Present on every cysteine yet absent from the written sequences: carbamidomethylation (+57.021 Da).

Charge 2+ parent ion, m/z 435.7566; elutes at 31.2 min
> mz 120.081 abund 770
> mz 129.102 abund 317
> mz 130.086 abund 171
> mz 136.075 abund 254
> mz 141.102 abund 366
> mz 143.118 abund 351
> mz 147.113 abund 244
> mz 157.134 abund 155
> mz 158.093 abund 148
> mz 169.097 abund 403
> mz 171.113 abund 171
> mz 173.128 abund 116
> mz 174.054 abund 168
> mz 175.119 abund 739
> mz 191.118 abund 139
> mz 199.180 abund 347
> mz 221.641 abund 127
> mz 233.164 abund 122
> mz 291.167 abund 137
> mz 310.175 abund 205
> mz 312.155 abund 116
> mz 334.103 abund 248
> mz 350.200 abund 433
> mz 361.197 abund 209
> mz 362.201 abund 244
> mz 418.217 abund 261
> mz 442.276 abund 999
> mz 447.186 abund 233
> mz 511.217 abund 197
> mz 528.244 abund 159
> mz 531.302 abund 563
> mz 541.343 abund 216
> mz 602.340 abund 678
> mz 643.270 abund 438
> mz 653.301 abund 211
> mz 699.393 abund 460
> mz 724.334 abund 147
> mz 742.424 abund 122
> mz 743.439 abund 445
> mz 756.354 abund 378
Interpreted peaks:
175.119,y1
442.276,y4
221.641,y4(2+)
541.343,y5
158.093,y1-NH3
312.155,b3-H2O
Ranked matches:
  ESIVPLGR (fairly high)
Modifications: none | Chemical formula: C38H67N11O12 | Monoisotopic mass: 869.4971 Da | Precursor error: +1.8 ppm | Intensity explained: 19% | Bond coverage: 3 of 7 | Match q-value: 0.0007 | Measured neutral mass: 869.499 Da | Residues the ladder does not order: E1-I3, P5-G7

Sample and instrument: The digestion used trypsin. Fragment spectra were generated by HCD and measured on Q Exactive.